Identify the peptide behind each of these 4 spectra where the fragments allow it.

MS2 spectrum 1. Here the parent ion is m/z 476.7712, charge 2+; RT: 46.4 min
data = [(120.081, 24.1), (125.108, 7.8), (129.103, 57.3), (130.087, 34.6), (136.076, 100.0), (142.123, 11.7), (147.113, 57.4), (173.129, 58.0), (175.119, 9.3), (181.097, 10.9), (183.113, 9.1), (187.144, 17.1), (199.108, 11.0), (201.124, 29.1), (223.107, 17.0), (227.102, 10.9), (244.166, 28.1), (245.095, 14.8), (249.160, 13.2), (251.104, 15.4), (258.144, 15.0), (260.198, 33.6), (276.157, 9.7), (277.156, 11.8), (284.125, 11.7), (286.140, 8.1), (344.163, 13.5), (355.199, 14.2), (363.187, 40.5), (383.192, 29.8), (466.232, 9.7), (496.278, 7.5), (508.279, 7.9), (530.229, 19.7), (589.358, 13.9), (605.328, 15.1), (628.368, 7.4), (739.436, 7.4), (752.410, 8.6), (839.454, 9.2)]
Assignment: LSYIISEK (prob. 99%)
Explained intensity: 59%
Bond coverage: 6 of 7
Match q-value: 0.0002
Protein: YjjI family glycine radical enzyme (PMI2509, B4EWX7)
Protein positions: 345-352
Measured neutral mass: 951.528 Da
Annotation:
y1+ +K	147.113
y2+ +E	276.157
y3+ +S	363.187
y5+ +II	589.358
y7+ +SY	839.454
b2+ +LS	201.124
y1-H2O+	129.103
y1-NH3+	130.087
y2-H2O+	258.144
b2-H2O+	183.113
a2+	173.129
int(SY-CO)	223.107
int(YI-CO)	249.160
int(SY)	251.104
int(YI)	277.156
Y immonium	136.076

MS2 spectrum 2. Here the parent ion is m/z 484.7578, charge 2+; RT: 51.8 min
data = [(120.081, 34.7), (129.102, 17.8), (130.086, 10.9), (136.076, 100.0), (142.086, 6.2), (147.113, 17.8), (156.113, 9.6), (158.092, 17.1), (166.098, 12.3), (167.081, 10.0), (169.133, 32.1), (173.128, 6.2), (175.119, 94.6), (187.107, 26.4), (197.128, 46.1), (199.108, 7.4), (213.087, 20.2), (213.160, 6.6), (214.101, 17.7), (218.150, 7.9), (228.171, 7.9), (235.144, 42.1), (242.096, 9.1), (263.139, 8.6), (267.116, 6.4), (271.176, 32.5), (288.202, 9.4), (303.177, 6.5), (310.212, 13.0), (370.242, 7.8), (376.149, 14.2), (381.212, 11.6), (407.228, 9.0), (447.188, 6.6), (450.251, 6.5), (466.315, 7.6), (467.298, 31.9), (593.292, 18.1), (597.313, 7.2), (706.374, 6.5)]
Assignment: YVLPDYAK (prob. 99%)
Explained intensity: 36%
Bond coverage: 5 of 7
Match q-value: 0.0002
Protein: YjjI family glycine radical enzyme (PMI2509, B4EWX7)
Protein positions: 68-75
Measured neutral mass: 967.501 Da
Annotation:
y1+ +K	147.113
y2+ +A	218.150
y3+ +Y	381.212
y5+ +PD	593.292
y6+ +L	706.374
b2+ +YV	263.139
y1-H2O+	129.102
y1-NH3+	130.086
a2+	235.144
int(VLP)	310.212
int(PDY)	376.149
int(PDYA)	447.188
Y immonium	136.076

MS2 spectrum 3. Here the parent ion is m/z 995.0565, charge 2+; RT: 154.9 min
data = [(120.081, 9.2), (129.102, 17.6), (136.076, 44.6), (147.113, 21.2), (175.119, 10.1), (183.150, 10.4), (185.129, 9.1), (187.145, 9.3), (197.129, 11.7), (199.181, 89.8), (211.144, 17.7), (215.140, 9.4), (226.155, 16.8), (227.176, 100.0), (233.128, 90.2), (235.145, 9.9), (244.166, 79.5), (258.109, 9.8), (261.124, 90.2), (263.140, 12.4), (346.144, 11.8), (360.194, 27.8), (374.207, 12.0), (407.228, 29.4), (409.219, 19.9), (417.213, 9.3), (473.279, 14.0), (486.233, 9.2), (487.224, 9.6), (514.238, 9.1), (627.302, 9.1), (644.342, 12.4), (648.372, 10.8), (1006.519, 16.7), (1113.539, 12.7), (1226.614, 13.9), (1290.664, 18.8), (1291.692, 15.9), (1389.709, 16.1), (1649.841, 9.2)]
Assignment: ILLPYVGNLTQEQLYPK (prob. 99%)
Explained intensity: 84%
Bond coverage: 8 of 16
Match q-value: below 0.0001
Protein: YjjI family glycine radical enzyme (PMI2509, B4EWX7)
Protein positions: 122-138
Measured neutral mass: 1988.098 Da
Annotation:
y1+ +K	147.113
y2+ +P	244.166
y3+ +Y	407.228
y5+ +QL	648.372
y8+ +TQE	1006.519
y11+ +GNL	1290.664
y14+ +PYV	1649.841
b2+ +IL	227.176
y1-H2O+	129.102
y2-H2O+	226.155
a2+	199.181
int(LP-CO)	183.150
int(LT-CO)	187.145
int(LT-H2O)	197.129
int(LP)	211.144
int(LT)	215.140
int(PY-CO)	233.128
int(YV-CO)	235.145
int(QE)	258.109
int(PY)	261.124
int(YV)	263.140
int(PYV)	360.194
int(LPY)	374.207
int(PYVG)	417.213
int(LPYV)	473.279
int(PYVGNL)	644.342
Y immonium	136.076

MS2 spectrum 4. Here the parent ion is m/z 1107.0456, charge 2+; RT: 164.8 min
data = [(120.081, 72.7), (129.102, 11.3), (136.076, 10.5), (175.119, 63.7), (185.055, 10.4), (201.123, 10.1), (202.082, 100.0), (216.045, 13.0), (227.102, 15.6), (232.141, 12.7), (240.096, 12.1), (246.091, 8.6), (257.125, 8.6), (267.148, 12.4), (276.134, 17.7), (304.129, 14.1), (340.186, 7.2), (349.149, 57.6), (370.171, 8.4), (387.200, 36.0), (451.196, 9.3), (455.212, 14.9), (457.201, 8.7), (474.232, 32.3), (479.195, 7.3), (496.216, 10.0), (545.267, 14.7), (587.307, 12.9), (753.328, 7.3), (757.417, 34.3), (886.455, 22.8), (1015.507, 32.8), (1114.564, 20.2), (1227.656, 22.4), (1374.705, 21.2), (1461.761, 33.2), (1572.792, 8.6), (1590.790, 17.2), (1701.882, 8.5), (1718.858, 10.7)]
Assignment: SNFFQQSFLVEEGLLSPDR (prob. 50%); or SNFFQQSFLVEEGLISPDR (prob. 50%)
The I/L forms fit the peaks equally well.
Measured neutral mass: 2212.077 Da
Annotation, assuming the first:
y1+ +R	175.119
y3+ +PD	387.200
y4+ +S	474.232
y5+ +L	587.307
y7+ +GL	757.417
y8+ +E	886.455
y9+ +E	1015.507
y10+ +V	1114.564
y11+ +L	1227.656
y12+ +F	1374.705
y13+ +S	1461.761
b2+ +SN	202.082
b3+ +F	349.149
b4+ +F	496.216
y3-NH3+	370.171
y4-NH3+	457.201
y14-NH3+	1572.792
b2-NH3+	185.055
b4-NH3+	479.195
int(LS)	201.123
int(QQ)	257.125
int(FQ)	276.134
F immonium	120.081

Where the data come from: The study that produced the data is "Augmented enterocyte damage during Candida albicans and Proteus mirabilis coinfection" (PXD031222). Species listed for the study: Candida albicans and Proteus mirabilis HI4320. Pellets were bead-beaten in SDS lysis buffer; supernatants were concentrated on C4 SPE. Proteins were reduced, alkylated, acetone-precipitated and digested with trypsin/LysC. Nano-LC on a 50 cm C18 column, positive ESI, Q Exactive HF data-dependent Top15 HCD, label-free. Enzyme: trypsin. Measurements were performed with Q Exactive HF as the instrument.